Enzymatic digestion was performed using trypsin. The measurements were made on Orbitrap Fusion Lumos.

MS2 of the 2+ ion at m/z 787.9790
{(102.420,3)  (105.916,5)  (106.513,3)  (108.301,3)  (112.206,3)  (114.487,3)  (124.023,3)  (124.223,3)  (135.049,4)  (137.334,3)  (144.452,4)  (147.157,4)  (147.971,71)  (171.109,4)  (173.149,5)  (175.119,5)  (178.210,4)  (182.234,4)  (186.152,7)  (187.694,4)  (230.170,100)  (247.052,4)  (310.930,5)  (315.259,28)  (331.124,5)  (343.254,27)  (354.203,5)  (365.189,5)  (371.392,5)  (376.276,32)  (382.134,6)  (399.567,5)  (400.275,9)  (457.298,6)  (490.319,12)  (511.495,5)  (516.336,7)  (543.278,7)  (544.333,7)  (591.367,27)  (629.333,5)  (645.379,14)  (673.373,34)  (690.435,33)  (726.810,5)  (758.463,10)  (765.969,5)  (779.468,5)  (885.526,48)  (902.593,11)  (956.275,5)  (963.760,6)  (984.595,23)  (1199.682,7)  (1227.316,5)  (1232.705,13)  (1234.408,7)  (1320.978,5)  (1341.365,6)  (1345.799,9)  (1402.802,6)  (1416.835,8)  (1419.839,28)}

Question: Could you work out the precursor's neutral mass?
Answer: By the relation M = (m/z − 1.00728) × 2, M is 1573.943 Da.

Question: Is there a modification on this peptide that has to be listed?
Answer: Yes. Modification(s): a TMT 6/10/11-plex tag on the N-terminus and a TMT 6/10/11-plex tag on K11.

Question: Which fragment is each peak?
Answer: 376.276 (y1), 490.319 (y2), 591.367 (y3), 690.435 (y4), 902.593 (y6), 1232.705 (y10), 343.254 (b1), 400.275 (b2), 457.298 (b3), 544.333 (b4), 673.373 (b5), 885.526 (b7), 984.595 (b8), 1199.682 (b10), 315.259 (a1), 516.336 (a4), 645.379 (a5), 779.468 (parent-NH3(2+)), 331.124 (int. GGSE), 230.170 (intact tag)

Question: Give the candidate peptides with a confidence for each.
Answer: [TMT6plex]-IGGSEIVVTNK[TMT6plex]
Estimated probability: 99%
Could also be: nothing close

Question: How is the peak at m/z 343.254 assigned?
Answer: Peak m/z 343.254 -> b1: the first residue (I), charge 1+.

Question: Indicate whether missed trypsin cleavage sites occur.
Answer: None present.